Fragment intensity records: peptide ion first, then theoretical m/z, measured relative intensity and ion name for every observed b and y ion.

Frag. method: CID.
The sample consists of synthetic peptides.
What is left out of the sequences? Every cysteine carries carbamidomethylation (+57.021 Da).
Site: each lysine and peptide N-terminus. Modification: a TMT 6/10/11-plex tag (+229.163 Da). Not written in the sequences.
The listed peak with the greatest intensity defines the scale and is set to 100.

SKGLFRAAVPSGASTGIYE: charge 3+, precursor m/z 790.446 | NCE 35
973.565[100%] (b16^2)
1030.107[87%] (b17^2)
694.943[42%] (b9^2)
851.014[20%] (b13^2)
894.530[18%] (b14^2)
945.054[15%] (b15^2)
311.124[12%] (y2)
981.452[11%] (y10)
645.408[8%] (b8^2)
1111.639[7%] (b18^2)
815.496[3%] (b12^2)
582.277[2%] (y5)
609.890[2%] (b7^2)
1388.878[2%] (b9)
574.371[1%] (b6^2)
669.309[1%] (y6)
743.469[1%] (b10^2)

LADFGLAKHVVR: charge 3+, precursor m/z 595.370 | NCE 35
628.395[100%] (y9^2)
529.318[52%] (b3)
805.495[25%] (b11^2)
721.427[16%] (y11^2)
706.427[14%] (b9^2)
637.897[10%] (b8^2)
755.961[9%] (b10^2)
510.315[5%] (y4)
343.254[4%] (b1)
554.861[4%] (y8^2)
733.408[4%] (b5)
175.119[3%] (y1)
414.291[3%] (b2)
685.909[3%] (y10^2)
274.187[2%] (y2)
434.290[2%] (y5^2)
469.809[2%] (y6^2)
526.351[2%] (y7^2)
676.387[2%] (b4)
846.492[2%] (b6)
938.610[1%] (y6)

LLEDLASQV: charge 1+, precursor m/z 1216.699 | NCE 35
700.408[100%] (b4)
884.529[94%] (b6)
1099.620[66%] (b8)
813.492[58%] (b5)
971.561[45%] (b7)
585.381[17%] (b3)
456.338[9%] (b2)
343.254[2%] (b1)
874.452[1%] (y8)

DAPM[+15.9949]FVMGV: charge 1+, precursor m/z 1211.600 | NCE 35
906.459[100%] (b6)
1037.500[89%] (b7)
807.391[37%] (b5)
1094.521[37%] (b8)
796.373[30%] (y7)
867.410[20%] (y8)
416.234[17%] (b2)
660.322[9%] (b4)
345.197[5%] (b1)
513.287[4%] (b3)

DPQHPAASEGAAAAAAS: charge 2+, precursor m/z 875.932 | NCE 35
787.892[100%] (b15^2)
752.373[95%] (b14^2)
716.855[71%] (b13^2)
823.410[58%] (b16^2)
707.367[43%] (b4)
681.336[35%] (b12^2)
645.817[21%] (b11^2)
345.197[14%] (b1)
946.494[11%] (b7)
1044.496[10%] (y13)
1406.666[10%] (y16)
1361.665[8%] (b12)
804.420[6%] (b5)
805.369[6%] (y10)
570.308[5%] (b3)
610.299[5%] (b10^2)
517.267[3%] (b8^2)
655.310[3%] (y15^2)
703.837[3%] (y16^2)
718.337[3%] (y9)
461.235[2%] (y6)
1162.569[2%] (b9)
1181.555[2%] (y14)
581.788[1%] (b9^2)
1033.526[1%] (b8)
1290.628[1%] (b11)

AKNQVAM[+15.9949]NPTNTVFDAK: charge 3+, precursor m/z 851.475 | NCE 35
709.408[100%] (y4)
1053.556[63%] (b15^2)
447.313[62%] (y2)
666.379[56%] (b8^2)
922.509[54%] (b13^2)
808.477[44%] (y5)
872.974[40%] (b12^2)
1221.668[40%] (y9)
909.524[31%] (y6)
500.321[29%] (b5^2)
562.340[23%] (y3)
822.451[23%] (b11^2)
1023.567[23%] (y7)
450.787[21%] (b4^2)
900.567[21%] (b4)
996.043[21%] (b14^2)
535.840[19%] (b6^2)
765.429[19%] (b10^2)
999.635[19%] (b5)
1070.672[19%] (b6)
1331.751[19%] (b8)
890.959[17%] (y14^2)
609.357[15%] (b7^2)
611.337[13%] (y9^2)
376.276[12%] (y1)
1124.615[10%] (y8)
1217.708[10%] (b7)
1335.711[10%] (y10)
714.905[8%] (b9^2)
1089.075[8%] (b16^2)
658.465[6%] (b2)
668.359[6%] (y10^2)
772.508[4%] (b3)
1126.609[4%] (y16^2)
1553.783[4%] (y12)
386.758[2%] (b3^2)
741.877[2%] (y11^2)
777.395[2%] (y12^2)
826.929[2%] (y13^2)
1482.746[2%] (y11)

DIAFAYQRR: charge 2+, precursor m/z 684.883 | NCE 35
512.788[100%] (y8^2)
1194.647[50%] (b8)
345.197[23%] (b1)
1024.569[21%] (y8)
597.827[13%] (b8^2)
458.281[8%] (b2)
747.424[6%] (b5)
529.318[5%] (b3)
910.487[5%] (b6)
911.485[5%] (y7)
459.279[4%] (y3)
1038.546[4%] (b7)
331.220[3%] (y2)
622.342[3%] (y4)
840.448[2%] (y6)
420.727[1%] (y6^2)
456.246[1%] (y7^2)
693.379[1%] (y5)

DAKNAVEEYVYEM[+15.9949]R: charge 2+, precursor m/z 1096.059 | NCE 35
923.964[100%] (y13^2)
1186.683[65%] (b7)
1315.726[65%] (b8)
789.432[59%] (b10^2)
935.485[53%] (b12^2)
1057.641[53%] (b6)
739.898[47%] (b9^2)
1869.964[47%] (b12)
887.535[35%] (b4)
958.572[35%] (b5)
1577.858[35%] (b10)
773.492[29%] (b3)
345.197[24%] (b1)
658.367[24%] (b8^2)
876.392[24%] (y6)
888.445[24%] (y12^2)
1005.435[24%] (y7)
1009.003[24%] (b13^2)
1478.789[24%] (b9)
1134.477[18%] (y8)
1233.546[18%] (y9)
614.260[12%] (y4)
713.329[12%] (y5)
870.964[12%] (b11^2)
1304.583[12%] (y10)
1418.626[12%] (y11)
1740.921[12%] (b11)
1846.921[6%] (y13)

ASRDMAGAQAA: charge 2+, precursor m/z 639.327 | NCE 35
559.285[100%] (b9^2)
594.803[57%] (b10^2)
659.367[14%] (b4)
495.255[10%] (b8^2)
989.504[7%] (b8)
619.287[6%] (y7)
459.737[4%] (b7^2)
977.447[4%] (y10)
301.207[3%] (b1)
431.226[3%] (b6^2)
488.246[3%] (y6)
861.445[3%] (b6)
1117.562[3%] (b9)
395.708[2%] (b5^2)
445.711[2%] (y9^2)
544.340[2%] (b3)
790.408[2%] (b5)
918.466[2%] (b7)
417.209[1%] (y5)

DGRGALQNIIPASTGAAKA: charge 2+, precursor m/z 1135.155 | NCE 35
963.060[100%] (y18^2)
1002.578[47%] (y9)
1267.732[24%] (b10)
1090.631[10%] (b18^2)
1115.662[6%] (y10)
834.488[5%] (y7)
1154.648[5%] (b9)
927.521[4%] (b7)
1041.564[4%] (b8)
447.313[3%] (y2)
518.350[3%] (y3)
646.409[3%] (y5)
747.456[3%] (y6)
1435.822[3%] (b12)
1228.746[2%] (y11)
1342.789[2%] (y12)
1751.960[2%] (b16)
1822.997[2%] (b17)
1925.113[2%] (y18)
345.197[1%] (b1)
799.462[1%] (b6)
905.525[1%] (y8)
912.002[1%] (b17^2)
1470.848[1%] (y13)
1711.990[1%] (y16)